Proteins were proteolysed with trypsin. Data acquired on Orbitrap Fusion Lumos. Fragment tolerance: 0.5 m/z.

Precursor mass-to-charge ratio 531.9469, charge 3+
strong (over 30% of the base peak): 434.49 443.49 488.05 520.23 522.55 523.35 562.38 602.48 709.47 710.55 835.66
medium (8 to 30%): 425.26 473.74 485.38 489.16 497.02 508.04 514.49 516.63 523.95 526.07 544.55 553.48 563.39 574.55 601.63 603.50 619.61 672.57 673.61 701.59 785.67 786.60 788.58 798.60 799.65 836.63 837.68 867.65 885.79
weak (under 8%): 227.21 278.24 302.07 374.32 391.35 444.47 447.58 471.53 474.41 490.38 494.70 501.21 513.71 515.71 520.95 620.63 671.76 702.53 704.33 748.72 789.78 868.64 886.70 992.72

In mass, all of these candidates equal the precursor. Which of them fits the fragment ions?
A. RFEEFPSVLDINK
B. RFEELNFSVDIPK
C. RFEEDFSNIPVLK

Candidate A, RFEEFPSVLDINK.

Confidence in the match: confident, 99%
Annotation:
ion	m/z
y3	374.32
y8 2+	443.49
b7 2+	447.58
b8-H2O 2+	488.05
b8 2+	497.02
y9-H2O 2+	508.04
precursor-H2O 3+	526.07
b9 2+	553.48
b4	562.38
b4 isotope	563.39
y5	602.48
y5 isotope	603.50
y6	701.59
b5	709.47
b5 isotope	710.55
y7	788.58
y8	885.79
y8 isotope	886.70
b8	992.72